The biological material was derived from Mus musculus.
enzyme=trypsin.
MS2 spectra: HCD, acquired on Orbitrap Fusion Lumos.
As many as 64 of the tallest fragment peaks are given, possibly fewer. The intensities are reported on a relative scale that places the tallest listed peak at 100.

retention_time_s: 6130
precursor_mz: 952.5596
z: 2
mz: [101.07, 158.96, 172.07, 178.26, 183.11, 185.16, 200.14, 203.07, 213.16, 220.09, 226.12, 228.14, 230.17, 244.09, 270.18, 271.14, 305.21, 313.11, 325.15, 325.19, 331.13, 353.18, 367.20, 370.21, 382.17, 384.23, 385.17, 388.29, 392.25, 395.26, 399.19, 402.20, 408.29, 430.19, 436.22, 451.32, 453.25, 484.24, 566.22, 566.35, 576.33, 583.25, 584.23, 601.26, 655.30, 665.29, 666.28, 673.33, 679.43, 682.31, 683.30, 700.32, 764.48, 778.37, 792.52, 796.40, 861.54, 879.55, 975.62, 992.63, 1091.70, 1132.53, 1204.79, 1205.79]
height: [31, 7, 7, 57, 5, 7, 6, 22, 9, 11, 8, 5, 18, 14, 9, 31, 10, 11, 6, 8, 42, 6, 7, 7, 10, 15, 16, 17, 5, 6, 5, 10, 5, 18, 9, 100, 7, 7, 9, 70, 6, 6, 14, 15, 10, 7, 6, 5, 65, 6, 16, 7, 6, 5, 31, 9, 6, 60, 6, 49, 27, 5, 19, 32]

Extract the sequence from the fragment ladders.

Charge 2+ and m/z 952.5596 put the neutral mass of the precursor at 1903.105 Da.

The y ions, taken from the C-terminus, build up from water plus a proton (19.018):
y1 451.32: +432.30 = K(+304.21)
y2 566.35: +115.03 = D
y3 679.43: +113.08 = L/I
y4 792.52: +113.09 = L/I
y5 879.55: +87.03 = S
y6 992.63: +113.08 = L/I
y7 1091.70: +99.07 = V
y8 1204.79: +113.09 = L/I
Whole peptide (MH+) minus the last y ion: 699.32 = a gap, left open

b series, read from the N-terminus, starting from a proton (1.007):
b2 203.07: +202.06 = a mass that would fit A + M, or D + S
b3 331.13: +128.06 = Q
b4 430.19: +99.06 = V
b6 601.26: +171.07 = a mass that would fit G + N
b7 700.32: +99.06 = V

That gives {202.06}QV{171.07}VLVLSLLDK(+304.21); these steps do not settle the rest. Each L may be isoleucine.

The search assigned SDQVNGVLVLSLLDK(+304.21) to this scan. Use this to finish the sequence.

202.06 Da is SD, whose residues add up to 202.059.
171.07 Da is NG, whose residues add up to 171.064.
The whole peptide comes to 1903.095 Da, against 1903.105 measured.

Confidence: almost certain
Assigned peaks:
m/z 451.32: y1
m/z 566.35: y2
m/z 679.43: y3
m/z 879.55: y5
m/z 992.63: y6
m/z 331.13: b3
m/z 101.07: immonium Q
m/z 271.14: internal VNG
m/z 792.52: y4
m/z 1091.70: y7
m/z 203.07: b2
m/z 1204.79: y8
m/z 430.19: b4
m/z 683.30: b7-NH3
m/z 384.23: internal NGVL
m/z 601.26: b6
m/z 584.23: b6-NH3
m/z 244.09: internal DQ
m/z 313.11: b3-H2O
m/z 305.21: tag ion
m/z 402.20: a4
m/z 213.16: internal VL
m/z 270.18: internal GVL
m/z 185.16: internal VL-CO
m/z 700.32: b7
m/z 370.21: internal VNGV
m/z 172.07: internal NG
m/z 682.31: b7-H2O
m/z 583.25: b6-H2O
m/z 861.54: y5-H2O
m/z 200.14: internal QV-CO
m/z 228.14: internal QV